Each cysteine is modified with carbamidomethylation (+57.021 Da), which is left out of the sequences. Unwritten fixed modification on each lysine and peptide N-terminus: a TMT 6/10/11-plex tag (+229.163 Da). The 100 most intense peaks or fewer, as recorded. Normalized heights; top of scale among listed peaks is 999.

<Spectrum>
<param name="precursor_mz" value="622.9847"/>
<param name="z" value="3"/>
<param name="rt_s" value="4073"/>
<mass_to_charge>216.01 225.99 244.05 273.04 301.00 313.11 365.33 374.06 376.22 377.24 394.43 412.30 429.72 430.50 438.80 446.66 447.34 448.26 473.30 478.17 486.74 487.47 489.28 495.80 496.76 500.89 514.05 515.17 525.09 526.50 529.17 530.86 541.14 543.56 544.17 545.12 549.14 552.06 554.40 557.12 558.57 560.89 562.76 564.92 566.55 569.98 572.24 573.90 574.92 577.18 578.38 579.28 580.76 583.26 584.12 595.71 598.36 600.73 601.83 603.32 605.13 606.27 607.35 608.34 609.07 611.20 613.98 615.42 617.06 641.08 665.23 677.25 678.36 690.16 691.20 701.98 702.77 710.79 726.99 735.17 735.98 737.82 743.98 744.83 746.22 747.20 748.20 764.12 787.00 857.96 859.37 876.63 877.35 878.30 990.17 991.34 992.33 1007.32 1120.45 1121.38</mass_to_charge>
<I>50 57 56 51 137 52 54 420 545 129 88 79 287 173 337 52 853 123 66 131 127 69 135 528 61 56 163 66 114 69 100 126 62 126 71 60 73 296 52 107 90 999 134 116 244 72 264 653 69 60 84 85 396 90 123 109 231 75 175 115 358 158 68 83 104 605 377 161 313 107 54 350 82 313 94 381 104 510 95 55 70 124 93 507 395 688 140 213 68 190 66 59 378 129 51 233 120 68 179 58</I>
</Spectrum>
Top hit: GNIYSLNEGY[Phospho]AK
Est. probability: 99%
Elemental formula: C75[13C]8H130N17[15N]2O27P
Calculated mass: 1865.9330 Da
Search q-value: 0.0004
Stretches of unproven order: G1-I3
Fragment matches:
376.22	y(1)+
447.34	y(2)+
690.16	y(3)+
747.20	y(4)+
374.06	y(4)++
990.17	y(6)+
495.80	y(6)++
595.71	y(8)++
514.05	b(3)+
764.12	b(5)+
877.35	b(6)+
991.34	b(7)+
1120.45	b(8)+
560.89	b(8)++
710.79	b(10)++
746.22	b(11)++
701.98	b(10)-H2O++
438.80	y(5)++ or b(6)++
552.06	y(7)++ or b(8)-H2O++
677.25	b(4)+ or y(9)++
617.06	p-H2O+++
377.24	y(1)+ 13C
448.26	y(2)+ 13C
515.17	b(3)+ 13C
691.20	y(3)+ 13C
748.20	y(4)+ 13C
878.30	b(6)+ 13C
992.33	b(7)+ 13C
1121.38	b(8)+ 13C

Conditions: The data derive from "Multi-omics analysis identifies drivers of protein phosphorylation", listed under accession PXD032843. Sample organism: Mus musculus. Recorded for this sample: strain: Collaborative Cross strains (mixed in multiplex); material: liver; treatment: fasted 6 hours; extract: Fe-NTA phosphopeptide enrichment; multiplexed samples: male and female mice of 58 Collaborative Cross strains plus pooled reference. Digestion protease: trypsin. Fragment ions were generated by CID. Fragment m/z values are accurate only to about 0.5.